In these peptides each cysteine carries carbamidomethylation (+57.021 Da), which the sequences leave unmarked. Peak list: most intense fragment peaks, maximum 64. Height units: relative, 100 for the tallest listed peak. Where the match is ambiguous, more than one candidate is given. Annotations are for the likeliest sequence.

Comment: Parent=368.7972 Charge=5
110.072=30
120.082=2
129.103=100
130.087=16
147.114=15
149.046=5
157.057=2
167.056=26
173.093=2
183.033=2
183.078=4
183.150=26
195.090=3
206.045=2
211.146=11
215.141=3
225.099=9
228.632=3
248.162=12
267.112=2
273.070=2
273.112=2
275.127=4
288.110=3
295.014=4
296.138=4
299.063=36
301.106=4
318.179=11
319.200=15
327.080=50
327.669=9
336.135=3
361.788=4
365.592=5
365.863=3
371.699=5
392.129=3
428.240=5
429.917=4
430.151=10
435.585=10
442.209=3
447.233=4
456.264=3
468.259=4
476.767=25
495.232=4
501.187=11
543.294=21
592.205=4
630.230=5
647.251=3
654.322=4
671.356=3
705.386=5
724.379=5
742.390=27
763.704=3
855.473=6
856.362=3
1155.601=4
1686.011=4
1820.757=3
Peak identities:
m/z 147.114: y1 +K
m/z 248.162: y2 +T
m/z 319.200: y3 +A
m/z 456.264: y4 +H
m/z 228.632: y4²⁺
m/z 543.294: y5 +S
m/z 671.356: y6 +Q
m/z 742.390: y7 +A
m/z 371.699: y7²⁺
m/z 855.473: y8 +L
m/z 428.240: y8²⁺
m/z 476.767: y9²⁺ +P
m/z 318.179: y9³⁺
m/z 647.251: b5
m/z 129.103: y1-H2O
m/z 130.087: y1-NH3
m/z 654.322: y6-NH3
m/z 327.669: y6-NH3²⁺
m/z 724.379: y7-H2O
m/z 468.259: y9-NH3²⁺
m/z 296.138: internal SHA
m/z 110.072: immonium H
Candidate sequences:
#1 (carb)-HHEAEIKPLAQSHATK (99%)
Molecular formula: C79H126N26O25 | Calculated monoisotopic mass: 1838.9387 Da | Backbone bonds with an ion: 10 of 15 | Source protein: Myoglobin (MB, P02144) | Location: 82-97 | Organism: Homo sapiens

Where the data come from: Source organism: Homo sapiens. Fragmentation | HCD.